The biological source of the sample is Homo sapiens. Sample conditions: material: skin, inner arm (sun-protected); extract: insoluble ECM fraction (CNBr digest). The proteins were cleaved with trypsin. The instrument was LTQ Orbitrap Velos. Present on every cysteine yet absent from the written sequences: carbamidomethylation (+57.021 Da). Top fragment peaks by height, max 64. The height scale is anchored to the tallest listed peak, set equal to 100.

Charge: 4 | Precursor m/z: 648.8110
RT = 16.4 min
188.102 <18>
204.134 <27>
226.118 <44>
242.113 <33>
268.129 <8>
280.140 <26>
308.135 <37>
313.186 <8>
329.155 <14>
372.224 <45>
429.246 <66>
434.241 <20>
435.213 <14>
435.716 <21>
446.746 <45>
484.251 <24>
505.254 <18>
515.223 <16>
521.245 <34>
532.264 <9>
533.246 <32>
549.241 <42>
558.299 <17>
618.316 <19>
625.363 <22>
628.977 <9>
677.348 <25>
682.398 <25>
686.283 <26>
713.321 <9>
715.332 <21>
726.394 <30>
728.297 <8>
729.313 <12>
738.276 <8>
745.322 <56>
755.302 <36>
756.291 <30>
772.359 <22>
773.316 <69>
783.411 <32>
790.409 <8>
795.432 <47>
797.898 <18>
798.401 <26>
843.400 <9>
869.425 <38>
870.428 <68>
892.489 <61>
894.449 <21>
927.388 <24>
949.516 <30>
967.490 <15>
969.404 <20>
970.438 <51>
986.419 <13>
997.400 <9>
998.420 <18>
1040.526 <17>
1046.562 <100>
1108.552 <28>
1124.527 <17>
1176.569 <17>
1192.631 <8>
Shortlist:
1. GDRGENGSPGAP[Oxidation]GAP[Oxidation]GHPGPP[Oxidation]GPVGPAGK (prob. 70%)
Measured neutral mass: 2591.215 Da
Assignments: y2 = 204.134 | internal PGA = 226.118 | internal GSP = 242.113 | internal GPP[Oxidation] = 268.129 | internal P[Oxidation]GH = 308.135 | y7 2+ = 313.186 | b3 = 329.155 | y4 = 372.224 | y5 = 429.246 | y10 2+ = 446.746 | b5 = 515.223 | y18 3+ = 532.264 | internal P[Oxidation]GAP[Oxidation]GH = 549.241 | y7 = 625.363 | y15 2+ = 677.348 | b7 = 686.283 | a8 = 745.322 | b8-H2O = 755.302 | b8-NH3 = 756.291 | b8 = 773.316 | y9 = 795.432 | y18 2+ = 797.898 | y18 2+ 13C = 798.401 | y10 = 892.489 | b10 = 927.388 | y11 = 949.516 | a11 = 970.438 | b11 = 998.420 | y12 = 1046.562